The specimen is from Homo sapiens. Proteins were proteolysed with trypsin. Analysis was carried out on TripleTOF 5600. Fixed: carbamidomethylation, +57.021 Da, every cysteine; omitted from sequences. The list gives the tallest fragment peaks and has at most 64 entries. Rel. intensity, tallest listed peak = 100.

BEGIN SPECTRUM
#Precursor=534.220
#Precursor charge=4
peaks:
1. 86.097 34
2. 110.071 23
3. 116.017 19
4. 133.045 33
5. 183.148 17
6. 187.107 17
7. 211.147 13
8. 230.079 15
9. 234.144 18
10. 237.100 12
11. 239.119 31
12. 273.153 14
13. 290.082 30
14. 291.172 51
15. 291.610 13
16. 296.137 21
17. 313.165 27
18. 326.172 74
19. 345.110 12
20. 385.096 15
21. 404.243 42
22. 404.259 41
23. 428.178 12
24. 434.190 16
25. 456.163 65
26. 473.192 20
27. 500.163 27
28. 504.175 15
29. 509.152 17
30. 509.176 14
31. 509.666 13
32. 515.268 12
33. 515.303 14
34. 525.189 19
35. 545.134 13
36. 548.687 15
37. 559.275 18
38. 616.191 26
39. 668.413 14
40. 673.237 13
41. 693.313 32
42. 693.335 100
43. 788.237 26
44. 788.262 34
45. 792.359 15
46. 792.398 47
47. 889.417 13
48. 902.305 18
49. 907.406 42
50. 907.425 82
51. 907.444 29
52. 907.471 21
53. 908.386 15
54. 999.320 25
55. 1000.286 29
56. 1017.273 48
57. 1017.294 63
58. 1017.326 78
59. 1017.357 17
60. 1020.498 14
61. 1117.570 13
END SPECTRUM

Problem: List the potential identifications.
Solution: HTGCCGDNDPIDVCEIGSK, 99%

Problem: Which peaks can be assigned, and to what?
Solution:
907.425 → y8
1017.326 → b9
326.172 → internal-DPI
456.163 → b4
291.172 → y3
792.398 → y7
404.243 → y4
86.097 → immonium L/I
693.313 → y6
239.119 → b2
290.082 → internal-CE
1000.286 → b9-NH3
500.163 → b9-H2O²⁺
788.237 → b7
616.191 → b5
999.320 → b9-H2O
110.071 → immonium H
296.137 → b3
234.144 → y2
902.305 → b8
559.275 → y10²⁺
509.152 → b9²⁺
504.175 → internal-DVCE
548.687 → b10-H2O²⁺
273.153 → y3-H2O
1020.498 → y9
1117.570 → y10
889.417 → y8-H2O

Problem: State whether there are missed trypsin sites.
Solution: No missed cleavages.

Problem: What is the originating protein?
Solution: Inorganic pyrophosphatase (PPA1, Q15181), residues 110 to 128.

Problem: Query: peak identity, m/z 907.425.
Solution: The peak at m/z 907.425 is assigned to y8, which represents the last 8 residues (DVCEIGSK), charge 1+.